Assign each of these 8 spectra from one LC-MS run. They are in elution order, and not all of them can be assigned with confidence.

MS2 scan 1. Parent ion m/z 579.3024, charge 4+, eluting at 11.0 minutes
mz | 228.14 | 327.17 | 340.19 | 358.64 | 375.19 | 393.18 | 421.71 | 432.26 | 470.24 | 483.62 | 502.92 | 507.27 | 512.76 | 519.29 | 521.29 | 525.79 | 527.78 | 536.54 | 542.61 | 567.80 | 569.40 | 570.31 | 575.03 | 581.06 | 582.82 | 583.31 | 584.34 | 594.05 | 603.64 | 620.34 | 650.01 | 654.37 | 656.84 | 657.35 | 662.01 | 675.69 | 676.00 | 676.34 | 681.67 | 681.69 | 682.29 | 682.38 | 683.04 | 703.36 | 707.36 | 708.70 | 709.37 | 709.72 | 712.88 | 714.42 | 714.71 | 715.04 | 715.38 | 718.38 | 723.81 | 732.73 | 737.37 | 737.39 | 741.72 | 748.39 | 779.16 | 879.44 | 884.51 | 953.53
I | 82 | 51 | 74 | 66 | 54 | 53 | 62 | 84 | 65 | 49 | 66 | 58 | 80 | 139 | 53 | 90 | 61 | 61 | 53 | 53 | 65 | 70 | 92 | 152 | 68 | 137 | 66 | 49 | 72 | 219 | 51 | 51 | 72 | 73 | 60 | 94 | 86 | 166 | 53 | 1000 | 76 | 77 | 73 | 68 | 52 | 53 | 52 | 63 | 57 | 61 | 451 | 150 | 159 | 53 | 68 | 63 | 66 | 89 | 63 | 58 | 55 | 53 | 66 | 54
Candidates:
#1 TAVPQRTSPTGPKNMQTSGRLS (90%)
Modified residues: none
Mass error: -2.3 ppm
Share of listed intensity explained: 37%
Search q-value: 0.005
Source protein: Microtubule-associated protein RP/EB family member 3 (Mapre3, Q6PER3)
Residues: 155-176
Peak annotations:
y4	432.26
y5	519.29
y6	620.34
y7	748.39
y8	879.44
y14++	737.37
y19+++	681.69
y20+++	714.71
b14++	718.38
b7-NH3	737.39
b14-H2O++	709.37

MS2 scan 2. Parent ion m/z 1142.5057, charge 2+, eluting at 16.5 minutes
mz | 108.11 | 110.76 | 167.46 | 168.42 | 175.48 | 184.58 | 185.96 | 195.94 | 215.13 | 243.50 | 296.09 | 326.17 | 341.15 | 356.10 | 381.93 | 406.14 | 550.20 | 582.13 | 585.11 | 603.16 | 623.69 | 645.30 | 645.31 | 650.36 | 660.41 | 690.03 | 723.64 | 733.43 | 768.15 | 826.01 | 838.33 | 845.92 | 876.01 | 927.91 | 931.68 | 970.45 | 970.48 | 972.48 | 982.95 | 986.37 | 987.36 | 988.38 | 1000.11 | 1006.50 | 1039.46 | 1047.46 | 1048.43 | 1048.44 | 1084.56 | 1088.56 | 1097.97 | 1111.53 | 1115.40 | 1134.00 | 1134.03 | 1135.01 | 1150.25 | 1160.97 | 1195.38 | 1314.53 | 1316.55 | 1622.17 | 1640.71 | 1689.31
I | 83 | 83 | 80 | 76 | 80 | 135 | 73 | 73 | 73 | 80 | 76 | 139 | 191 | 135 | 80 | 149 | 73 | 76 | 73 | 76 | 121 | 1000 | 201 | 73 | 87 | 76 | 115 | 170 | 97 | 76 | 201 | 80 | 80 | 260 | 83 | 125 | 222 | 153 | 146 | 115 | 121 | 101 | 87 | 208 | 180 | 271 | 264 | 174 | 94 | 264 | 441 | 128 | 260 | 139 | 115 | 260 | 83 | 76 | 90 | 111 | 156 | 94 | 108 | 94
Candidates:
#1 PQDEEEEEEAKPVEPVEETA (90%)
Modified residues: none
Mass error: +2.4 ppm
Share of listed intensity explained: 24%
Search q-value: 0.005
Source protein: Mitochondrial intermembrane space import and assembly protein 40 (Chchd4, Q8VEA4)
Residues: 106-125
Peak annotations:
y6	645.31
y9	970.48
b3	341.15
b8	986.37
b9	1115.40
b11	1314.53
b17++	982.95
b18++	1047.46
b19++	1097.97
p-NH3++	1134.00
PVE internal	326.17

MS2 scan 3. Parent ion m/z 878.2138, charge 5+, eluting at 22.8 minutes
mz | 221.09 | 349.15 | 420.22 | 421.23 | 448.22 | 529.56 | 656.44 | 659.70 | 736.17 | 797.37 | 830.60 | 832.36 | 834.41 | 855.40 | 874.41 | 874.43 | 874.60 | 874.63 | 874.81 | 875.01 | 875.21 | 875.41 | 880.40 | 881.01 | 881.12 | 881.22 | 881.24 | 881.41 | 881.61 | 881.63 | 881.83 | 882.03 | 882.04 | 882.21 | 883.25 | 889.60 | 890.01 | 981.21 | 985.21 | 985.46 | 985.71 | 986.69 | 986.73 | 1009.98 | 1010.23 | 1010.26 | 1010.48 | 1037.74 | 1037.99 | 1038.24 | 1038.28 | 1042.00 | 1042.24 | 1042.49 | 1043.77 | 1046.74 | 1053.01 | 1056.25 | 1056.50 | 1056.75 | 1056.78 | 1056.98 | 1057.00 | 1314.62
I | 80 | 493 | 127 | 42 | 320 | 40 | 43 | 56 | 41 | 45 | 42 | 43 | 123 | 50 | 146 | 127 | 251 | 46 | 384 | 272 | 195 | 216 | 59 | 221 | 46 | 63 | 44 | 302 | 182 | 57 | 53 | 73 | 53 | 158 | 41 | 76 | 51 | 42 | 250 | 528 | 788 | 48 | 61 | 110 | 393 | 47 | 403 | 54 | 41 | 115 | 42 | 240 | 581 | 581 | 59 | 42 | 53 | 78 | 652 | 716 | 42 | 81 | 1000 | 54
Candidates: none found

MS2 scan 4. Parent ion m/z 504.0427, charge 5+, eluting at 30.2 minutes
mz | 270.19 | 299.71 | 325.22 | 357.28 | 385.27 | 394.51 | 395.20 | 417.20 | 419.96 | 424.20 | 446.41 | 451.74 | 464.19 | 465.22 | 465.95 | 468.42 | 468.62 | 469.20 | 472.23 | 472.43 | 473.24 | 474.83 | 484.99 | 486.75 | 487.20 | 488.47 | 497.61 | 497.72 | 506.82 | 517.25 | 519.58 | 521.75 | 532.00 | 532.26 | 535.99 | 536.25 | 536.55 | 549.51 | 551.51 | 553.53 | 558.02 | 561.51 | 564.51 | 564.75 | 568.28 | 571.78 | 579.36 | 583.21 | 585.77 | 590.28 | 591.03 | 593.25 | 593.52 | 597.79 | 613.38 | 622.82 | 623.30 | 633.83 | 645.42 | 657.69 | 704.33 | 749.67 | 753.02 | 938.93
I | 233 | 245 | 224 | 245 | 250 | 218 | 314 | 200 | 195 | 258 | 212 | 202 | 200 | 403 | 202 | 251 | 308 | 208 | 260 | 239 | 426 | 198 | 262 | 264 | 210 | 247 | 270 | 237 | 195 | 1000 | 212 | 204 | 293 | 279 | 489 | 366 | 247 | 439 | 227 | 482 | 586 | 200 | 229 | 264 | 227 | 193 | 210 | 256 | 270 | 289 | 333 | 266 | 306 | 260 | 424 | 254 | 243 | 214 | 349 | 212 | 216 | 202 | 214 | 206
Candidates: unidentified

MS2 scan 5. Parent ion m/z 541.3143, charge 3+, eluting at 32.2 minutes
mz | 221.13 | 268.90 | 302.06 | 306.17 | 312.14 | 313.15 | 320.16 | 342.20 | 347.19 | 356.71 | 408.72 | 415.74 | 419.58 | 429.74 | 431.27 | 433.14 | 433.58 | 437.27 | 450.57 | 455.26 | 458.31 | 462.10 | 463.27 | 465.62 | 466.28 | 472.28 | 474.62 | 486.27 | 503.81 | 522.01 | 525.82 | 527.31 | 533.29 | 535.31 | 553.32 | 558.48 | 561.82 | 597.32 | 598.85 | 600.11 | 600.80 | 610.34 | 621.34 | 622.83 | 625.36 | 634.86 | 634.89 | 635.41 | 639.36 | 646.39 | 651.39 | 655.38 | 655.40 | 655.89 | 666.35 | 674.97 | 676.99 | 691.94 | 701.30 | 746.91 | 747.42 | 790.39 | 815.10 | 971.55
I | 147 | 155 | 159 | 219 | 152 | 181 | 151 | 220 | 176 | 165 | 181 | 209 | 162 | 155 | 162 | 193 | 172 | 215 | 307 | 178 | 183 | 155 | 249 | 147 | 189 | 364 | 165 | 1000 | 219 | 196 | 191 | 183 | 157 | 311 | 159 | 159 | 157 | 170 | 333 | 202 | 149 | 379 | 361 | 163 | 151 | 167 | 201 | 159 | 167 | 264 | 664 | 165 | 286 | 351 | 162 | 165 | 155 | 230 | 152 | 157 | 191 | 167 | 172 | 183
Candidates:
#1 TRKSHTFLPKLFF (80%)
Peak annotations:
y2	313.15
y5	651.39
b5	610.34
b7++	429.74
b8	971.55
b8++	486.27
b10++	598.85
b11++	655.40
b4-H2O	455.26
b6-H2O++	347.19
b11-H2O++	646.39
p-H2O+++	535.31

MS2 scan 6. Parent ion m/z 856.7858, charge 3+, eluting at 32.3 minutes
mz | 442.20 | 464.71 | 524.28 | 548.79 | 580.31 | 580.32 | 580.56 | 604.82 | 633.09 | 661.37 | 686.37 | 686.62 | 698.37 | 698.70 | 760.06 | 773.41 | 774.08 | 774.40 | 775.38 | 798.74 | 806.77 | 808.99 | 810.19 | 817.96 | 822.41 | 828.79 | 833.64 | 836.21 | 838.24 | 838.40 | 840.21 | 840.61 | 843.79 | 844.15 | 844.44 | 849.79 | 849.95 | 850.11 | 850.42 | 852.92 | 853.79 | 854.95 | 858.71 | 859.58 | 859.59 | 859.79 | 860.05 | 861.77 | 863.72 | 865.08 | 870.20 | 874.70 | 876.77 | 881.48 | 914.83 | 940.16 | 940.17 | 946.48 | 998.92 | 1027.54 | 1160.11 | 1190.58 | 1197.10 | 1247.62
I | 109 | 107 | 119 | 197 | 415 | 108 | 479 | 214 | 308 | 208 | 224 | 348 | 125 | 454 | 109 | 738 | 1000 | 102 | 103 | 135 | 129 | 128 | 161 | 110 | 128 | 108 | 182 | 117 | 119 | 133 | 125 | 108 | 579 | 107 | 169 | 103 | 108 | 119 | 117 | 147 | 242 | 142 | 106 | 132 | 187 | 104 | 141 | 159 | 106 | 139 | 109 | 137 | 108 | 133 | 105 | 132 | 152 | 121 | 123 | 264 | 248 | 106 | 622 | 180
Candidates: no peptide assigned

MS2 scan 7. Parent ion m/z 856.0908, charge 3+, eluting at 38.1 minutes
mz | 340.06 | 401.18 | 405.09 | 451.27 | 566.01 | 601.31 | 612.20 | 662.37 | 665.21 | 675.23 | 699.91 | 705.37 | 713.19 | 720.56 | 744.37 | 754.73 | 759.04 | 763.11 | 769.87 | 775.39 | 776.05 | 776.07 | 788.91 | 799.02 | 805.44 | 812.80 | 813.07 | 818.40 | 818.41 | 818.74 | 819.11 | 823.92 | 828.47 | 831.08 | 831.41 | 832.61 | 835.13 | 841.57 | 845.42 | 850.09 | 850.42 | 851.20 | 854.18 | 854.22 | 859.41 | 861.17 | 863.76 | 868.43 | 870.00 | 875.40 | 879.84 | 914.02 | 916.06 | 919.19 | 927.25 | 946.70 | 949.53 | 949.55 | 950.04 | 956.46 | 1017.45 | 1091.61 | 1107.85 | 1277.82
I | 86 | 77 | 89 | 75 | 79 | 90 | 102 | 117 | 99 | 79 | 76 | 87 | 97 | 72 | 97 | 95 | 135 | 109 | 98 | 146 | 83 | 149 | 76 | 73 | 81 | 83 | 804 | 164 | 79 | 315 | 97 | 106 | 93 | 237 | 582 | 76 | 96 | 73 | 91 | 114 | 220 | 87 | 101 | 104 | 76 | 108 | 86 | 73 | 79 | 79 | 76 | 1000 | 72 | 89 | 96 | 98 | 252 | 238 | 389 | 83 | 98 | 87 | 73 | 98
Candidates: not identified

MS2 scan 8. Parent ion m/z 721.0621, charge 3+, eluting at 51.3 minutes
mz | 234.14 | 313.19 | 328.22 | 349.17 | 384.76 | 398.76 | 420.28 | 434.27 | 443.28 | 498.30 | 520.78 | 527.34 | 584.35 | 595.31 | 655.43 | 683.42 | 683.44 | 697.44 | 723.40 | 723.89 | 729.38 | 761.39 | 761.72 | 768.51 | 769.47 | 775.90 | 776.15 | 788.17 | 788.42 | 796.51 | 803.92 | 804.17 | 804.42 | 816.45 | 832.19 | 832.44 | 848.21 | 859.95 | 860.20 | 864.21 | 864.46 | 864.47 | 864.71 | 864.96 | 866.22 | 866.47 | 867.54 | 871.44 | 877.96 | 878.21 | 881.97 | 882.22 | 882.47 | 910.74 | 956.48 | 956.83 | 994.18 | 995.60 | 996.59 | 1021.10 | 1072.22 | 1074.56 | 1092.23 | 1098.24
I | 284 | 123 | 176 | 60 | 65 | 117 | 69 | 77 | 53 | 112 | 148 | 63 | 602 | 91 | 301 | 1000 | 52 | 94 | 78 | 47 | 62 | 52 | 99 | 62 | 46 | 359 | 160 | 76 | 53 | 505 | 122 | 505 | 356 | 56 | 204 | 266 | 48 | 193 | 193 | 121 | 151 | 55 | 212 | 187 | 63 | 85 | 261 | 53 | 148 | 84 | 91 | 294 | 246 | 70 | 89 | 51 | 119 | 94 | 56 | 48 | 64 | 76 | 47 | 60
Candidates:
#1 PRSTKLIAEDNEGGLFTVTL (85%)
Modified residues: none
Mass error: +10.1 ppm
Share of listed intensity explained: 26%
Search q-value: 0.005
Source protein: V-type proton ATPase subunit C 2 (Atp6v1c2, Q99L60)
Residues: 209-228
Peak annotations:
b6	683.42
b7	796.51
b7++	398.76
b8	867.54
b8++	434.27
b9	996.59
b16++	864.96
a6	655.43
a7	768.51

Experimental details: The biological material was derived from Mus musculus. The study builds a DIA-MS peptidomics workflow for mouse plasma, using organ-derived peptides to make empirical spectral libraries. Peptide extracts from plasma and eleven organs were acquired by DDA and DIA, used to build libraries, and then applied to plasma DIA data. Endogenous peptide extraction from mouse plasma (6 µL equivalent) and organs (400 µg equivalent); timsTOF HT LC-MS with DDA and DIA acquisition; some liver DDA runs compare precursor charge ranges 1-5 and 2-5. The sample: material: cerebellum; extract: endogenous peptide extract. No protease step here; the peptides were measured undigested. For these measurements the instrument was timsTOF HT.